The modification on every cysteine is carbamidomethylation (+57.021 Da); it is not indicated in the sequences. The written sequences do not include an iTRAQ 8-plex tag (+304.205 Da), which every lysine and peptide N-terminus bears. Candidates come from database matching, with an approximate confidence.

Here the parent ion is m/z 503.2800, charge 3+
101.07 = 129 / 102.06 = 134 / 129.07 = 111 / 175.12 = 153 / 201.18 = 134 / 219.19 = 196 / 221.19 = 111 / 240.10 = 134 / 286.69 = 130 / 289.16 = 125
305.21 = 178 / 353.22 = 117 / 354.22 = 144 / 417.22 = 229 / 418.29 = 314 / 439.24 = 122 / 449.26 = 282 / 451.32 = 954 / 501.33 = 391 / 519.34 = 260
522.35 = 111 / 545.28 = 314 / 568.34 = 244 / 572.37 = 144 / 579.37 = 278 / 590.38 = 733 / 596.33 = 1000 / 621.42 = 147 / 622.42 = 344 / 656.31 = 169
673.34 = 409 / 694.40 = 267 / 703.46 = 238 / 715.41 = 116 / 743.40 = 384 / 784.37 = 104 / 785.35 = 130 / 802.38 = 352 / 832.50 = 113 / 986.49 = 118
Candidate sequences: {"SGFFADGAK": "confident, 99%"}
Chemical formula: C55[13C]14H106N16[15N]2O19
Error: -7.3 ppm
Bond coverage: 7 of 8
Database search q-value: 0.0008
Order not shown by the fragments: S1-G2
Annotation: 451.32 is y1, 522.35 is y2, 579.37 is y3, 694.40 is y4, 449.26 is b2, 596.33 is b3, 743.40 is b4, 568.34 is a3, 715.41 is a4, 305.21 is cleaved tag

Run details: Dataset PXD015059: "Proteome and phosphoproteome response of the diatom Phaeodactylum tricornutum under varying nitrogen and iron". The sample was obtained from Phaeodactylum tricornutum. Sample details: material: cells. Peptides were generated by digestion with trypsin. Recorded on LTQ Orbitrap Velos.